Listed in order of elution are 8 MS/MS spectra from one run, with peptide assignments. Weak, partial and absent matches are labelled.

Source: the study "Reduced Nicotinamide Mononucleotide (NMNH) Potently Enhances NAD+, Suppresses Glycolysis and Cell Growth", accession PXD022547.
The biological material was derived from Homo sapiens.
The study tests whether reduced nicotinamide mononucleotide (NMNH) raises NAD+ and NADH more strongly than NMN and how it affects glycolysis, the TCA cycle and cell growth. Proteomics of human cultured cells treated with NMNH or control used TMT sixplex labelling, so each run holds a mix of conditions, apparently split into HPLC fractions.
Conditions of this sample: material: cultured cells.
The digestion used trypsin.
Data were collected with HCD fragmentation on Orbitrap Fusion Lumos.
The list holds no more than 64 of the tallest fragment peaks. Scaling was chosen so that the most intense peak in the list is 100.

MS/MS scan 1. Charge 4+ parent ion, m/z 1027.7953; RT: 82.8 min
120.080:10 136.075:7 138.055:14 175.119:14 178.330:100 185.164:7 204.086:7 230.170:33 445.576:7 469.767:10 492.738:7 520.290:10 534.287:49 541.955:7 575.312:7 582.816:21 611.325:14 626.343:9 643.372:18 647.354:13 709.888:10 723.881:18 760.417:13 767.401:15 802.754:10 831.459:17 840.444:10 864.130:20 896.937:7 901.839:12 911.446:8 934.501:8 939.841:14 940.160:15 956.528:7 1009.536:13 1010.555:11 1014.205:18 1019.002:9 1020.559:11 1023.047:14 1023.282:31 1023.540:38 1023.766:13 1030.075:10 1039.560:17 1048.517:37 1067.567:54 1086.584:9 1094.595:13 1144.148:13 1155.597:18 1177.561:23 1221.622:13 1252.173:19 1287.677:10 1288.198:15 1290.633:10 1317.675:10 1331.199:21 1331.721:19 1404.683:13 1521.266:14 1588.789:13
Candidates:
1. [TMT6plex]-REQPPTEPGPQSASEVEK[TMT6plex]IALNLEGC[Carbamidomethyl]ALSQGSLR via the M+1 peak: 99%
Chemical formula: C169[13C]8H294N48[15N]2O59S
Share of listed intensity explained: 67%
Protein: Opioid growth factor receptor (OGFR, Q9NZT2)
Neutral mass: 4107.152 Da (M+1 peak)
Fragment annotation:
120.080 10 ?
136.075 7 ?
138.055 14 ?
175.119 14 y1
178.330 100 ?
185.164 7 ?
204.086 7 ?
230.170 33 intact tag
445.576 7 ?
469.767 10 b6^2+
492.738 7 ?
520.290 10 ?
534.287 49 b7^2+
541.955 7 ?
575.312 7 ?
582.816 21 b8^2+
611.325 14 b9^2+
626.343 9 b3-NH3
643.372 18 b3
647.354 13 y6
709.888 10 ?
723.881 18 b11^2+
760.417 13 y7
767.401 15 b12^2+
802.754 10 b18^3+
831.459 17 y8
840.444 10 b19^3+
864.130 20 b20^3+
896.937 7 ?
901.839 12 b21^3+
911.446 8 ?
934.501 8 ?
939.841 14 b22^3+
940.160 15 ?
956.528 7 ?
1009.536 13 ?
1010.555 11 ?
1014.205 18 y27^3+
1019.002 9 ?
1020.559 11 b24^3+
1023.047 14 precursor-H2O^4+
1023.282 31 precursor-NH3^4+
1023.540 38 precursor-NH3^4+ isotope
1023.766 13 ?
1030.075 10 y17^2+
1039.560 17 b25^3+
1048.517 37 y10
1067.567 54 b7
1086.584 9 ?
1094.595 13 y18^2+
1144.148 13 y19^2+
1155.597 18 y31^3+
1177.561 23 y11
1221.622 13 b9
1252.173 19 y21^2+
1287.677 10 y22^2+
1288.198 15 ?
1290.633 10 y12
1317.675 10 ?
1331.199 21 y23^2+
1331.721 19 ?
1404.683 13 y13
1521.266 14 ?
1588.789 13 y15

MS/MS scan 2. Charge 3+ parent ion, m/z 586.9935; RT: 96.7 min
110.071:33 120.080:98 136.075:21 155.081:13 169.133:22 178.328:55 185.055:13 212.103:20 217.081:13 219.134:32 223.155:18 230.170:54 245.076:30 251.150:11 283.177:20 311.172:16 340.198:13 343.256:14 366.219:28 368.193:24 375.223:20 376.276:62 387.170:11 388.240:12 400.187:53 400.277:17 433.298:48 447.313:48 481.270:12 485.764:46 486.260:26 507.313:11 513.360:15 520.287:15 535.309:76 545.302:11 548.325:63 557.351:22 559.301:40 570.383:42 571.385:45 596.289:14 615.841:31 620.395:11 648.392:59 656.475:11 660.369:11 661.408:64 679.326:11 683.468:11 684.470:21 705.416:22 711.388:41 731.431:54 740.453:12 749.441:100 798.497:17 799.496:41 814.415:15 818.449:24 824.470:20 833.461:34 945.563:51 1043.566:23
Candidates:
1. [TMT6plex]-ASFITPVPGGVGPMTV: 90%
Chemical formula: C78[13C]4H132N17[15N]O22S
Share of listed intensity explained: 33%
Protein: C-1-tetrahydrofolate synthase, cytoplasmic (MTHFD1, P11586)
Neutral mass: 1757.959 Da
Fragment annotation:
110.071 33 ?
120.080 98 imm F
136.075 21 ?
155.081 13 ?
169.133 22 ?
178.328 55 ?
185.055 13 ?
212.103 20 PGG internal
217.081 13 ?
219.134 32 y2
223.155 18 ?
230.170 54 intact tag
245.076 30 ?
251.150 11 ?
283.177 20 ?
311.172 16 VPGG internal
340.198 13 ?
343.256 14 ?
366.219 28 ?
368.193 24 PGGVG internal
375.223 20 ?
376.276 62 ?
387.170 11 GPMT internal
388.240 12 b2
400.187 53 ?
400.277 17 ?
433.298 48 ?
447.313 48 ?
481.270 12 ?
485.764 46 ?
486.260 26 ?
507.313 11 a3
513.360 15 ?
520.287 15 ?
535.309 76 b3
545.302 11 ?
548.325 63 ?
557.351 22 ?
559.301 40 ?
570.383 42 ?
571.385 45 ?
596.289 14 ?
615.841 31 ?
620.395 11 a4
648.392 59 b4
656.475 11 ?
660.369 11 ?
661.408 64 ?
679.326 11 ?
683.468 11 ?
684.470 21 ?
705.416 22 ?
711.388 41 ?
731.431 54 b5-H2O
740.453 12 ?
749.441 100 b5
798.497 17 ?
799.496 41 ?
814.415 15 y9
818.449 24 ?
824.470 20 ?
833.461 34 ?
945.563 51 b7
1043.566 23 ?

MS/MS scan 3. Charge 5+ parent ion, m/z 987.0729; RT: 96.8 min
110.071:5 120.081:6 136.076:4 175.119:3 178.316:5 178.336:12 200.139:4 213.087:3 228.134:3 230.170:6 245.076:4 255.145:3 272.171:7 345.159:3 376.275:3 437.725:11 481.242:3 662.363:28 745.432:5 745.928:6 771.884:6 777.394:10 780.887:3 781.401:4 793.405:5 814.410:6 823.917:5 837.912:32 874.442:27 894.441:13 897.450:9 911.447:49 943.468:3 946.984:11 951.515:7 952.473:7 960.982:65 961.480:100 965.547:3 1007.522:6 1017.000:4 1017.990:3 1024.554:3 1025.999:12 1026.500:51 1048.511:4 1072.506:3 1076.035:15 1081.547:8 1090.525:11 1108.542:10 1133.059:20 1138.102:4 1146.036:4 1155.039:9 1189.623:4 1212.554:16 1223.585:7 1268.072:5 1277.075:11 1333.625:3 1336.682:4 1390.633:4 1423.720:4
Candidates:
1. [TMT6plex]-FAESTEISELSHNFVMVNLEDEEEPK[TMT6plex]DEDFSPDGGYIPR via the M+1 peak: 99%
Chemical formula: C211[13C]8H327N49[15N]2O76S
Share of listed intensity explained: 85%
Protein: Thioredoxin domain-containing protein 12 (TXNDC12, O95881)
Neutral mass: 4930.328 Da (M+1 peak)
Fragment annotation:
110.071 5 imm H
120.081 6 imm F
136.076 4 imm Y
175.119 3 y1
178.316 5 ?
178.336 12 ?
200.139 4 NL-CO internal
213.087 3 PD internal
228.134 3 NL internal
230.170 6 intact tag
245.076 4 ED internal
255.145 3 y2-NH3
272.171 7 y2
345.159 3 MVN internal
376.275 3 ?
437.725 11 y8^2+
481.242 3 y9^2+
662.363 28 y6
745.432 5 ?
745.928 6 ?
771.884 6 b12-H2O^2+
777.394 10 y7
780.887 3 b12^2+
781.401 4 ?
793.405 5 ?
814.410 6 PK[TMT6plex]DED internal
823.917 5 ?
837.912 32 b13^2+
874.442 27 y8
894.441 13 b6
897.450 9 ?
911.447 49 b14^2+
943.468 3 y9-H2O
946.984 11 ?
951.515 7 ?
952.473 7 b15-NH3^2+
960.982 65 b15^2+
961.480 100 y9
965.547 3 ?
1007.522 6 b7
1017.000 4 y16-H2O^2+
1017.990 3 b16-NH3^2+
1024.554 3 ?
1025.999 12 y16^2+
1026.500 51 b16^2+
1048.511 4 ?
1072.506 3 ?
1076.035 15 b17^2+
1081.547 8 ?
1090.525 11 y17^2+
1108.542 10 y10
1133.059 20 b18^2+
1138.102 4 ?
1146.036 4 y18-H2O^2+
1155.039 9 y18^2+
1189.623 4 ?
1212.554 16 y19^2+
1223.585 7 ?
1268.072 5 y20-H2O^2+
1277.075 11 y20^2+
1333.625 3 y21^2+
1336.682 4 b10
1390.633 4 y22^2+
1423.720 4 b11

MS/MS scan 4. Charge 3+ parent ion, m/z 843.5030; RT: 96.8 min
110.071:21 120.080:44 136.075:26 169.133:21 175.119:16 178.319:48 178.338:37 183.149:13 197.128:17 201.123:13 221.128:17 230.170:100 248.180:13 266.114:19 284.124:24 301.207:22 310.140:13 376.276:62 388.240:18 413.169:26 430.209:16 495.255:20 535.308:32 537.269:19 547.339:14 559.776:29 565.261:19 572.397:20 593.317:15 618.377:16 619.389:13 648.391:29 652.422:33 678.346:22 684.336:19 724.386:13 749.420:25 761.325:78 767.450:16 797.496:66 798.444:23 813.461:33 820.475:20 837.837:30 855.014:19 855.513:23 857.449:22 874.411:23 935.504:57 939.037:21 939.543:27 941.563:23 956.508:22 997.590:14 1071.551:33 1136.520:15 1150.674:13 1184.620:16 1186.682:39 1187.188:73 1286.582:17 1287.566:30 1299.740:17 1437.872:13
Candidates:
1. [TMT6plex]-ASFITAN[Deamidated]GVSLLK[TMT6plex]DLYK[TMT6plex]: 99%
Chemical formula: C109[13C]12H197N22[15N]3O32
Share of listed intensity explained: 37%
Protein: Protein unc-45 homolog A (UNC45A, Q9H3U1)
Neutral mass: 2527.487 Da
Fragment annotation:
110.071 21 ?
120.080 44 imm F
136.075 26 imm Y
169.133 21 ?
175.119 16 ?
178.319 48 ?
178.338 37 ?
183.149 13 ?
197.128 17 ?
201.123 13 ?
221.128 17 ?
230.170 100 intact tag
248.180 13 ?
266.114 19 ?
284.124 24 ?
301.207 22 b1
310.140 13 ?
376.276 62 y1
388.240 18 b2
413.169 26 ?
430.209 16 ?
495.255 20 ?
535.308 32 b3
537.269 19 ?
547.339 14 ?
559.776 29 ?
565.261 19 ?
572.397 20 ?
593.317 15 ?
618.377 16 ?
619.389 13 ?
648.391 29 b4
652.422 33 y3
678.346 22 ?
684.336 19 ?
724.386 13 ?
749.420 25 ?
761.325 78 ?
767.450 16 y4
797.496 66 y10^2+
798.444 23 ?
813.461 33 ?
820.475 20 b6
837.837 30 ?
855.014 19 y11^2+
855.513 23 y11^2+ isotope
857.449 22 ?
874.411 23 ?
935.504 57 b7
939.037 21 b14^2+
939.543 27 b14^2+ isotope
941.563 23 ?
956.508 22 ?
997.590 14 y14^2+
1071.551 33 ?
1136.520 15 ?
1150.674 13 ?
1184.620 16 ?
1186.682 39 ?
1187.188 73 ?
1286.582 17 ?
1287.566 30 ?
1299.740 17 ?
1437.872 13 ?

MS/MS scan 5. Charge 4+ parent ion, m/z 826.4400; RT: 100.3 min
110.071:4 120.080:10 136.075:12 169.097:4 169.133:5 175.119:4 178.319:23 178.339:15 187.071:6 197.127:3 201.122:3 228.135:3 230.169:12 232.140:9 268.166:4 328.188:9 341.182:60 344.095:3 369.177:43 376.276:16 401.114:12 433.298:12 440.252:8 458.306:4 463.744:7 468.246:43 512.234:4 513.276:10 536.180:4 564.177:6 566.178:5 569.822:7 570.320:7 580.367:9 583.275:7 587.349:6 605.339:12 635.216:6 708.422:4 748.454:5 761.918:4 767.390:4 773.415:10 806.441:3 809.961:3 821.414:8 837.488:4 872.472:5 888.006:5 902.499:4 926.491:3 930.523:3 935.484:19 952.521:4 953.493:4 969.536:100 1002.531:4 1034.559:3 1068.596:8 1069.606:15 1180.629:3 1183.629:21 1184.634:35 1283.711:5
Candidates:
1. [TMT6plex]-THLSEEVLAMLSASSTLPAVVPAGC[Carbamidomethyl]SSK[TMT6plex] via the M+2 peak: 80%
2. something unlisted: 20%
Neutral mass: 3301.731 Da (M+2 peak)
Fragment annotation:
110.071 4 imm H
120.080 10 ?
136.075 12 ?
169.097 4 ?
169.133 5 ?
175.119 4 ?
178.319 23 ?
178.339 15 ?
187.071 6 ?
197.127 3 ?
201.122 3 ?
228.135 3 ?
230.169 12 intact tag
232.140 9 ?
268.166 4 PAV internal
328.188 9 ?
341.182 60 ?
344.095 3 ?
369.177 43 ?
376.276 16 y1
401.114 12 ?
433.298 12 ?
440.252 8 ?
458.306 4 ?
463.744 7 b6^2+
468.246 43 y7^2+
512.234 4 ?
513.276 10 b7^2+
536.180 4 ?
564.177 6 ?
566.178 5 ?
569.822 7 b8^2+
570.320 7 b8^2+ isotope
580.367 9 ?
583.275 7 ?
587.349 6 ?
605.339 12 b9^2+
635.216 6 ?
708.422 4 ?
748.454 5 ?
761.918 4 b12-H2O^2+
767.390 4 y5
773.415 10 ?
806.441 3 b13^2+
809.961 3 ?
821.414 8 y6-NH3
837.488 4 ?
872.472 5 y16-NH3^2+
888.006 5 ?
902.499 4 ?
926.491 3 b6
930.523 3 ?
935.484 19 y7
952.521 4 ?
953.493 4 ?
969.536 100 ?
1002.531 4 ?
1034.559 3 y8
1068.596 8 ?
1069.606 15 ?
1180.629 3 ?
1183.629 21 b21^2+
1184.634 35 ?
1283.711 5 y11-H2O

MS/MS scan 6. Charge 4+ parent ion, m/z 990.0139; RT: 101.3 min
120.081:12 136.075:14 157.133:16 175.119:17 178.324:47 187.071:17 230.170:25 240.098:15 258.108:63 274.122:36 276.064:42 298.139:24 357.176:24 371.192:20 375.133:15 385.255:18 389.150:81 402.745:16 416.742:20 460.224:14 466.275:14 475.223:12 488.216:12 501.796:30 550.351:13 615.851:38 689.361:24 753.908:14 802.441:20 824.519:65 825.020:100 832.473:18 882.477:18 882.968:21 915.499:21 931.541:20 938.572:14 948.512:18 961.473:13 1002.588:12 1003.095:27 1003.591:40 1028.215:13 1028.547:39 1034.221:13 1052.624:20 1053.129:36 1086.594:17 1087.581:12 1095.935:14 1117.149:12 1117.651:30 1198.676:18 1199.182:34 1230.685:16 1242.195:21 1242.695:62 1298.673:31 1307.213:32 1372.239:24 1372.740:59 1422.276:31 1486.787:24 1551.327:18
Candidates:
1. LC[Carbamidomethyl]DVGEAIQEVMESYEVEIDGK[TMT6plex]TYQVK[TMT6plex]PIR: 90%
Chemical formula: C168[13C]8H284N40[15N]2O56S2
Share of listed intensity explained: 51%
Protein: Methionine aminopeptidase 2 (METAP2, P50579)
Neutral mass: 3956.026 Da
Fragment annotation:
120.081 12 ?
136.075 14 imm Y
157.133 16 ?
175.119 17 y1
178.324 47 ?
187.071 17 ?
230.170 25 intact tag
240.098 15 GEA-H2O internal
258.108 63 GEA internal
274.122 36 b2
276.064 42 ?
298.139 24 ?
357.176 24 QEV internal
371.192 20 IQE internal
375.133 15 C[Carbamidomethyl]DV internal
385.255 18 y3
389.150 81 b3
402.745 16 ?
416.742 20 ?
460.224 14 a4
466.275 14 ?
475.223 12 ?
488.216 12 b4
501.796 30 ?
550.351 13 ?
615.851 38 ?
689.361 24 ?
753.908 14 ?
802.441 20 ?
824.519 65 y10^2+
825.020 100 y10^2+ isotope
832.473 18 ?
882.477 18 ?
882.968 21 ?
915.499 21 ?
931.541 20 ?
938.572 14 y12^2+
948.512 18 ?
961.473 13 ?
1002.588 12 ?
1003.095 27 y13^2+
1003.591 40 y13^2+ isotope
1028.215 13 ?
1028.547 39 ?
1034.221 13 ?
1052.624 20 y14^2+
1053.129 36 y14^2+ isotope
1086.594 17 ?
1087.581 12 ?
1095.935 14 ?
1117.149 12 y15^2+
1117.651 30 y15^2+ isotope
1198.676 18 y16^2+
1199.182 34 y16^2+ isotope
1230.685 16 ?
1242.195 21 y17^2+
1242.695 62 ?
1298.673 31 ?
1307.213 32 ?
1372.239 24 y19^2+
1372.740 59 y19^2+ isotope
1422.276 31 ?
1486.787 24 ?
1551.327 18 ?

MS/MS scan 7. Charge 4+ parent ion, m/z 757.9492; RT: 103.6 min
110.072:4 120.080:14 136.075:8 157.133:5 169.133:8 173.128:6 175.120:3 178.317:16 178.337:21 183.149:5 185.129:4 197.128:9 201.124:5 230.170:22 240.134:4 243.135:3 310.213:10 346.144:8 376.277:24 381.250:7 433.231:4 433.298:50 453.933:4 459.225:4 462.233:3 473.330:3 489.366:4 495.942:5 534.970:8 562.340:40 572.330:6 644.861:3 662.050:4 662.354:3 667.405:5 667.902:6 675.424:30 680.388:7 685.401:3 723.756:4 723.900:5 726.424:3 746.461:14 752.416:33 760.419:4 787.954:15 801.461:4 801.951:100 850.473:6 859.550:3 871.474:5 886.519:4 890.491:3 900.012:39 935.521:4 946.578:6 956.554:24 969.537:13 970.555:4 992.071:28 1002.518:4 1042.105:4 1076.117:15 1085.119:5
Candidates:
1. [TMT6plex]-DLNLGEMK[TMT6plex]SGVPVLAVSLALEGK[TMT6plex] via the M+1 peak: 99%
Chemical formula: C127[13C]12H238N29[15N]3O39S
Share of listed intensity explained: 72%
Protein: Programmed cell death protein 4 (PDCD4, Q53EL6)
Neutral mass: 3027.768 Da (M+1 peak)
Fragment annotation:
110.072 4 ?
120.080 14 ?
136.075 8 ?
157.133 5 LA-CO internal
169.133 8 VP-CO internal
173.128 6 SL-CO internal
175.120 3 ?
178.317 16 ?
178.337 21 ?
183.149 5 ?
185.129 4 LA internal
197.128 9 VP internal
201.124 5 SL internal
230.170 22 intact tag
240.134 4 ?
243.135 3 LE internal
310.213 10 PVL internal
346.144 8 ?
376.277 24 y1
381.250 7 PVLA internal
433.231 4 ?
433.298 50 y2
453.933 4 ?
459.225 4 ?
462.233 3 ?
473.330 3 ?
489.366 4 ?
495.942 5 ?
534.970 8 ?
562.340 40 y3
572.330 6 b3
644.861 3 ?
662.050 4 ?
662.354 3 ?
667.405 5 b4-H2O
667.902 6 ?
675.424 30 y4
680.388 7 b8^2+
685.401 3 ?
723.756 4 ?
723.900 5 b9^2+
726.424 3 ?
746.461 14 y5
752.416 33 b10^2+
760.419 4 ?
787.954 15 ?
801.461 4 ?
801.951 100 b11^2+
850.473 6 b12^2+
859.550 3 y6
871.474 5 b6
886.519 4 ?
890.491 3 ?
900.012 39 b13^2+
935.521 4 ?
946.578 6 y7
956.554 24 b14^2+
969.537 13 ?
970.555 4 ?
992.071 28 b15^2+
1002.518 4 b7
1042.105 4 ?
1076.117 15 b17-H2O^2+
1085.119 5 b17^2+

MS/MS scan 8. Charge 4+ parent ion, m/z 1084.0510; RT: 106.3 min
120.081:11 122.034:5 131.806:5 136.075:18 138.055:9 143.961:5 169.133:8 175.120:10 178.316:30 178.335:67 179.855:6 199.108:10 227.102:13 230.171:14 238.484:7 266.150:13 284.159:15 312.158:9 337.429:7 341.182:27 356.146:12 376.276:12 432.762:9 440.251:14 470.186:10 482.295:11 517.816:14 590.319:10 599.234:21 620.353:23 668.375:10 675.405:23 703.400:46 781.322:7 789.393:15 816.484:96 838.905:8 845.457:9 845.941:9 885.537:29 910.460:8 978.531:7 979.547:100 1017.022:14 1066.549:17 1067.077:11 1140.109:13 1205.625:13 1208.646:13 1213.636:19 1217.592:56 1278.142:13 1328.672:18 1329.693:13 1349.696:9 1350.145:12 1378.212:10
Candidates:
1. [TMT6plex]-LC[Carbamidomethyl]SIIYPEENEVTEFFVTLEK[TMT6plex]DPQQEDFLQGR via the M+1 peak: 99%
Chemical formula: C189[13C]8H301N43[15N]2O62S
Share of listed intensity explained: 59%
Protein: E3 ubiquitin-protein ligase UBR4 (UBR4, Q5T4S7)
Neutral mass: 4332.175 Da (M+1 peak)
Fragment annotation:
120.081 11 imm F
122.034 5 ?
131.806 5 ?
136.075 18 imm Y
138.055 9 ?
143.961 5 ?
169.133 8 ?
175.120 10 y1
178.316 30 ?
178.335 67 ?
179.855 6 ?
199.108 10 PE-CO internal
227.102 13 PE internal
230.171 14 intact tag
238.484 7 ?
266.150 13 ?
284.159 15 ?
312.158 9 ?
337.429 7 ?
341.182 27 ?
356.146 12 PEE internal
376.276 12 ?
432.762 9 ?
440.251 14 ?
470.186 10 PEEN internal
482.295 11 ?
517.816 14 ?
590.319 10 b3
599.234 21 PEENE internal
620.353 23 y5
668.375 10 ?
675.405 23 a4
703.400 46 b4
781.322 7 ?
789.393 15 ?
816.484 96 b5
838.905 8 ?
845.457 9 y12^2+
845.941 9 ?
885.537 29 ?
910.460 8 ?
978.531 7 ?
979.547 100 b6
1017.022 14 y15^2+
1066.549 17 y16^2+
1067.077 11 ?
1140.109 13 y17^2+
1205.625 13 b8
1208.646 13 ?
1213.636 19 y18^2+
1217.592 56 y10
1278.142 13 y19^2+
1328.672 18 y20^2+
1329.693 13 ?
1349.696 9 ?
1350.145 12 ?
1378.212 10 y21^2+